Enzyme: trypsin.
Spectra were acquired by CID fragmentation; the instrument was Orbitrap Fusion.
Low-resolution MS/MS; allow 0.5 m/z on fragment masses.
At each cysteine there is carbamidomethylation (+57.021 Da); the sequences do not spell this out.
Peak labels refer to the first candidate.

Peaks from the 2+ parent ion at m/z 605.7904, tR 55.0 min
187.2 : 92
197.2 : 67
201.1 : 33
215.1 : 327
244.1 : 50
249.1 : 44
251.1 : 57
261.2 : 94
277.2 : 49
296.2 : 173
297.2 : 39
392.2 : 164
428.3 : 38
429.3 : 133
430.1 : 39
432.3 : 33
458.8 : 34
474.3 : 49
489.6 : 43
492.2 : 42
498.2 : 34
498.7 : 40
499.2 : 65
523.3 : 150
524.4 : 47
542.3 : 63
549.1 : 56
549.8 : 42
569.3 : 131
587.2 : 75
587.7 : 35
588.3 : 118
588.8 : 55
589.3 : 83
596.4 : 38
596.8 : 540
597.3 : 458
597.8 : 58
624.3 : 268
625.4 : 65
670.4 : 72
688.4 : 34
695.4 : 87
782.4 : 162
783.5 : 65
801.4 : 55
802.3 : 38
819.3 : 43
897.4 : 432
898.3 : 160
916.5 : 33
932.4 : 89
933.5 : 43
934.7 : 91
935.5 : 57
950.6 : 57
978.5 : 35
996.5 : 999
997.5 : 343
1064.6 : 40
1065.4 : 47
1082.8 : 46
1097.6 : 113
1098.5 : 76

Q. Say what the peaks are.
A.
- y2, 261.2
- y3, 392.2
- y4, 523.3
- y5, 624.3
- y6, 695.4
- y7, 782.4
- y8, 897.4
- y9, 996.5
- y10, 1097.6
- b2, 215.1
- b4, 429.3
- b6, 587.2
- b7, 688.4
- b8, 819.3
- b9, 950.6
- b10, 1064.6
- y9-H2O, 978.5
- b2-H2O, 197.2
- b3-H2O, 296.2
- b5-H2O, 498.2
- b6-H2O, 569.3
- b7-H2O, 670.4
- b8-H2O, 801.4
- b9-H2O, 932.4
- a2, 187.2
- parent-H2O++, 596.8
- b4 M+1, 430.1
- y4 M+1, 524.4
- y5 M+1, 625.4
- y7 M+1, 783.5
- y8 M+1, 898.3
- b9-H2O M+1, 933.5
- y9 M+1, 997.5
- y10 M+1, 1098.5

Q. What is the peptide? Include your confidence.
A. ITVDSATMMNK, 0.99

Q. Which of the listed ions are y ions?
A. y2, y3, y4, y5, y6, y7, y8, y9 and y10.

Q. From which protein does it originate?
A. 1-deoxy-D-xylulose 5-phosphate reductoisomerase, apicoplastic (DXR, B2KJ88), residues 275 to 285 (shared; other genes: 1).

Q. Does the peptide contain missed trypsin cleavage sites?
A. Zero.